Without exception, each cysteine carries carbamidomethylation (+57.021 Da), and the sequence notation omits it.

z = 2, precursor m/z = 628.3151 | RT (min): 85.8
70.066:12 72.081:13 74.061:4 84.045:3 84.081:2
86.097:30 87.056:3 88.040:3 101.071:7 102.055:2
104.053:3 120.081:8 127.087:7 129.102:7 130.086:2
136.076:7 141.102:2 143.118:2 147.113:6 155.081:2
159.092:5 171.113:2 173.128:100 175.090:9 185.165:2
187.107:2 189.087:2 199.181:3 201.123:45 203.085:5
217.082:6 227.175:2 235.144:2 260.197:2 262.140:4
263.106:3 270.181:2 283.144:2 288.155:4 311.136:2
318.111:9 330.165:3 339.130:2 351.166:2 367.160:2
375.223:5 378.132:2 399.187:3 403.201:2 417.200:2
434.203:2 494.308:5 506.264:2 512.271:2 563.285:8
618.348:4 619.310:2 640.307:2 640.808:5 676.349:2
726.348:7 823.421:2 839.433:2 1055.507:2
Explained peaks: y1 (147.113) | y2 (262.140) | y3 (375.223) | y4 (506.264) | y5 (563.285) | y6 (726.348) | y7 (839.433) | y9 (1055.507) | b2 (201.123) | b3 (288.155) | b4 (417.200) | y1-H2O (129.102) | y1-NH3 (130.086) | b4-H2O (399.187) | b5-H2O (512.271) | a1 (74.061) | a2 (173.128) | p-H2O++ (619.310) | internal VS (187.107) | internal SE-CO (189.087) | internal SE (217.082) | internal SEL (330.165) | V immonium (72.081) | E-H2O immonium (84.045) | K-NH3 immonium (84.081) | L/I immonium (86.097) | D immonium (88.040) | E immonium (102.055) | M immonium (104.053) | Y immonium (136.076)
Proposed peptide: TVSELYGMLDK
How sure: 99%
Formula: C55H90N12O19S | Calculated monoisotopic mass: 1254.6166 Da | Matched intensity: 70% | Order not fixed by the main ion series: T1-V2

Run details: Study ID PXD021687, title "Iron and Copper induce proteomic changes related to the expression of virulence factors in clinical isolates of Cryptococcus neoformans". Sample origin: Cryptococcus neoformans VNI. Sample conditions: strain: clinical isolate 2807 (VNI); material: cytoplasmic protein extract of yeast cells; medium: minimal medium. enzyme=trypsin. Instrument: Q Exactive HF.